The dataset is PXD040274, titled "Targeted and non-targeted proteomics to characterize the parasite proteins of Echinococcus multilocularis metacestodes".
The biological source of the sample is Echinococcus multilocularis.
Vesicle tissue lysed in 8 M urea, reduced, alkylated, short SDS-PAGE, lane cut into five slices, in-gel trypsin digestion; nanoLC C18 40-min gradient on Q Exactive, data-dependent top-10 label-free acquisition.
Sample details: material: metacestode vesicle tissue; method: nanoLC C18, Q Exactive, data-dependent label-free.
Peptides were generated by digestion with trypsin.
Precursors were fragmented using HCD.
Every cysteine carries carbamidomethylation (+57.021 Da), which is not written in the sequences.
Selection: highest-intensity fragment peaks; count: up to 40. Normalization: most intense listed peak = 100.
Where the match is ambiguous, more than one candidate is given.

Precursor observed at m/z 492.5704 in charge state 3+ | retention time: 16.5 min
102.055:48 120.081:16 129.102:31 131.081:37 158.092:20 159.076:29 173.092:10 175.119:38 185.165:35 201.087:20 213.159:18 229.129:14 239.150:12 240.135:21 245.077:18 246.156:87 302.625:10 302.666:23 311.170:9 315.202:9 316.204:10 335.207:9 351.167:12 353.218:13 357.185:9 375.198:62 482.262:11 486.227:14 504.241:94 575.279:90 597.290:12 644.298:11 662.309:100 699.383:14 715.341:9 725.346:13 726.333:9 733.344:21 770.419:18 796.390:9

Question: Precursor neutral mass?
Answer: 1474.689 Da, calculated as (m/z − 1.00728) × 3.

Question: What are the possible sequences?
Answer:
1. QKIEDEASAEEAR (confidence 99%)

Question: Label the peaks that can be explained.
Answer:
662.309,y6
504.241,y4
575.279,y5
246.156,y2
375.198,y3
102.055,immonium E
175.119,y1
131.081,int AS-CO
159.076,int AS
733.344,y7
240.135,b2-NH3
201.087,int EA
158.092,y1-NH3
245.077,int ED
120.081,b2-H2O 2+
486.227,y4-H2O
229.129,y2-NH3
353.218,b3-NH3
725.346,b6-H2O
239.150,b2-H2O
597.290,b5-NH3
644.298,y6-H2O
482.262,b4-NH3
173.092,int EA-CO
715.341,y7-H2O
357.185,y3-H2O
796.390,b7-H2O
726.333,b6-NH3

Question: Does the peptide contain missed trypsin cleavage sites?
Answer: n = 1; after K2.

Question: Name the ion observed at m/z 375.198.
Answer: Identity of m/z 375.198: y3 - the last 3 residues (EAR), charge 1+.

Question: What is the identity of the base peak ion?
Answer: The m/z 662.309 peak is y6, meaning the last 6 residues (SAEEAR), charge 1+.